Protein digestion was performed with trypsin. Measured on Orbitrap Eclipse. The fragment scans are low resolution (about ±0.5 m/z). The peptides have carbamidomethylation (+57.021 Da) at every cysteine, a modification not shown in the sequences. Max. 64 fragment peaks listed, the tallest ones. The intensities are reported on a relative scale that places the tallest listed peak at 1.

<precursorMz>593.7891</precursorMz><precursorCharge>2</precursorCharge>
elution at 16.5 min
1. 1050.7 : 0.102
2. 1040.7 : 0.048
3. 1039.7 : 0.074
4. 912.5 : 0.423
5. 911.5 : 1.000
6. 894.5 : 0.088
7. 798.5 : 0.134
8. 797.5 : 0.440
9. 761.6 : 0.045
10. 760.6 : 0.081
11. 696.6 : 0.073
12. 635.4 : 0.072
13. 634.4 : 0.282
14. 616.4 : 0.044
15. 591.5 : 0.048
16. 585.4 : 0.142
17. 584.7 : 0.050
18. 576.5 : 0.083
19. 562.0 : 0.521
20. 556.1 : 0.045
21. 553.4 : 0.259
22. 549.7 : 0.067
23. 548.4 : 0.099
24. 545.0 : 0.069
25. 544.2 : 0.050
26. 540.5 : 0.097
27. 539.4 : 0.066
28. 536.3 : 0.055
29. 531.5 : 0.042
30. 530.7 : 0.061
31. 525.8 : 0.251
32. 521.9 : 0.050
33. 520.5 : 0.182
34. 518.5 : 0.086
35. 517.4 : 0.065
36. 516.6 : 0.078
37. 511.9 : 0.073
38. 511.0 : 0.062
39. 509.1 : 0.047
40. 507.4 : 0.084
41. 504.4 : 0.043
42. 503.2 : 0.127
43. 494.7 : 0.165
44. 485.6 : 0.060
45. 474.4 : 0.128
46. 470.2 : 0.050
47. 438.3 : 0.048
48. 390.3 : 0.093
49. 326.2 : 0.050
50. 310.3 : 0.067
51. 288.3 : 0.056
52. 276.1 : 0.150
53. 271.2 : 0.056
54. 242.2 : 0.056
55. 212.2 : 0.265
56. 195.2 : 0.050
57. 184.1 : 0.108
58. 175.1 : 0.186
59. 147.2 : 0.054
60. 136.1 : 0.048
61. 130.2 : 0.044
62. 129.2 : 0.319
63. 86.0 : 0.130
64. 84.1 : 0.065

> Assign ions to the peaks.
- 175.1: y1
- 288.3: y2
- 474.4: y4
- 634.4: y5
- 797.5: y6
- 911.5: y7
- 1039.7: y8
- 520.5: y8(2+)
- 276.1: b2
- 390.3: b3
- 553.4: b4
- 271.2: y2-NH3
- 616.4: y5-H2O
- 894.5: y7-NH3
- 536.3: b4-NH3
- 86.0: L/I immonium
- 136.1: Y immonium
- 635.4: y5 isotope
- 798.5: y6 isotope
- 912.5: y7 isotope
- 1040.7: y8 isotope

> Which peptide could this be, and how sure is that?
M(+15.99)KNYCSVIR
Match probability: 99%

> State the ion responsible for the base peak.
m/z 911.5 represents y7, namely the last 7 residues (NYCSVIR), charge 1+.

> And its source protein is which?
Ribosomal protein RPL3 (RPL3, A0A125YQV2), residues 150 to 158.